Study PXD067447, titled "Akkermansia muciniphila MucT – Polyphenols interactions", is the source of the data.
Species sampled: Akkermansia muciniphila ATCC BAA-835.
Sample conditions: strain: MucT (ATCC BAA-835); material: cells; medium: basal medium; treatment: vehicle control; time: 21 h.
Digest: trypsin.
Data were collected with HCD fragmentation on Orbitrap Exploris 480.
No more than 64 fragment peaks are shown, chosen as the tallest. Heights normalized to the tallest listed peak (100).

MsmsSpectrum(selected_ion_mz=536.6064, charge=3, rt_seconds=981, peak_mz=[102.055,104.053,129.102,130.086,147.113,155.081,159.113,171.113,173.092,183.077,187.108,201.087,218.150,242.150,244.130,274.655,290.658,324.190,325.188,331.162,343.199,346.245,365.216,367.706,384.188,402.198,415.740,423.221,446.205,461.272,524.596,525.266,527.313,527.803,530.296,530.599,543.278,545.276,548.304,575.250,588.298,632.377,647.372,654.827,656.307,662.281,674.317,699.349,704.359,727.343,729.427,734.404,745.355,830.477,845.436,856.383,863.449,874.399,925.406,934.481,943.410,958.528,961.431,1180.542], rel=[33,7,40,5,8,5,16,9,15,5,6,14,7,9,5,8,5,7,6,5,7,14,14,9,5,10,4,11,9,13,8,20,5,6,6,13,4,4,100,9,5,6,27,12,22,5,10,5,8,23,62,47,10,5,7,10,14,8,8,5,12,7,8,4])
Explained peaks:
y1 147.11
y2 218.15
y3 346.25
y4 461.27
y5 548.30
y5++ 274.66
y6 647.37
y6++ 324.19
y7 734.40
y7++ 367.71
y8 863.45
y9 934.48
y11 1180.54
y12++ 654.83
y13++ 704.36
b2 201.09
b5 543.28
b6 674.32
b7 745.36
b8 874.40
b9 961.43
y1-H2O 129.10
y1-NH3 130.09
y5-H2O 530.30
y8-H2O 845.44
y8-H2O++ 423.22
b2-H2O 183.08
b5-H2O 525.27
b6-H2O 656.31
b7-H2O 727.34
b8-H2O 856.38
b9-H2O 943.41
a1 102.06
a2 173.09
parent-H2O+++ 530.60
int(SV-CO) 159.11
int(SV) 187.11
int(KD) 244.13
int(SDK) 331.16
int(SDKA) 402.20
int(KDMA) 446.21
M immonium 104.05
What it could be:
#1 EAVKDMAESVSDKAK	very strong, 99%
Mods: none
Mass error: +6.3 ppm
Bonds covered: 13 of 14
Taxon: Akkermansia muciniphila
Residues the ladder does not order: E1-A2
Likely interfering peptide: LGATPGTVTVR, 2+, precursor 536.31. Ions: b2 171.11, b3 242.15, b4 343.20, y6 632.38, y7 729.43, y8 830.48, y10 958.53